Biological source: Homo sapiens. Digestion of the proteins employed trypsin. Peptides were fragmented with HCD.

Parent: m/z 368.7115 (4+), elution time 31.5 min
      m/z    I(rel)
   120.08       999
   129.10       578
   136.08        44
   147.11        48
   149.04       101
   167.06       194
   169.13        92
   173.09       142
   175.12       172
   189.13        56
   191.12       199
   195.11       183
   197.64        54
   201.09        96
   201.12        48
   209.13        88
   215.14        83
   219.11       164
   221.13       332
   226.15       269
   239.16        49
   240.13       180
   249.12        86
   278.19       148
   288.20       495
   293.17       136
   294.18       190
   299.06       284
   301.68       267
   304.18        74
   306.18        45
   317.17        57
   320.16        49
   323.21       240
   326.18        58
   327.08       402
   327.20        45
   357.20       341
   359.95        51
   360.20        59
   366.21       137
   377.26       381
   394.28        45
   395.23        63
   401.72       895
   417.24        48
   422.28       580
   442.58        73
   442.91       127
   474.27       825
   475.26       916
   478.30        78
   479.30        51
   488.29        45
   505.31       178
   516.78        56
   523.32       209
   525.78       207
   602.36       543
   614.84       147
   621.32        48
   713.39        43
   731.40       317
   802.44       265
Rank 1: KPPVTFAEKGELR, 99%
Modifications: none; Chemical formula: C67H110N18O19; Theoretical neutral mass: 1470.8195 Da; Mass error: -1.7 ppm; Source protein: Tripartite motif-containing protein 29 (TRIM29, Q14134); Residues the ladder does not order: K1-P2
Labelled peaks: 175.12 is y1, 288.20 is y2, 417.24 is y3, 209.13 is y3^2, 474.27 is y4, 602.36 is y5, 301.68 is y5^2, 731.40 is y6, 366.21 is y6^2, 802.44 is y7, 401.72 is y7^2, 475.26 is y8^2, 317.17 is y8^3, 525.78 is y9^2, 226.15 is b2, 323.21 is b3, 422.28 is b4, 523.32 is b5, 293.17 is y5-17^2, 713.39 is y6-18, 357.20 is y6-18^2, 516.78 is y9-18^2, 614.84 is y11-18^2, 306.18 is b3-17, 505.31 is b5-18, 394.28 is a4, 173.09 is internal AE-28, 191.12 is internal FA-28, 195.11 is internal PP, 201.09 is internal AE, 201.12 is internal VT, 219.11 is internal FA, 221.13 is internal TF-28, 249.12 is internal TF, 294.18 is internal PPV, 320.16 is internal TFA, 395.23 is internal PPVT, 120.08 is F immonium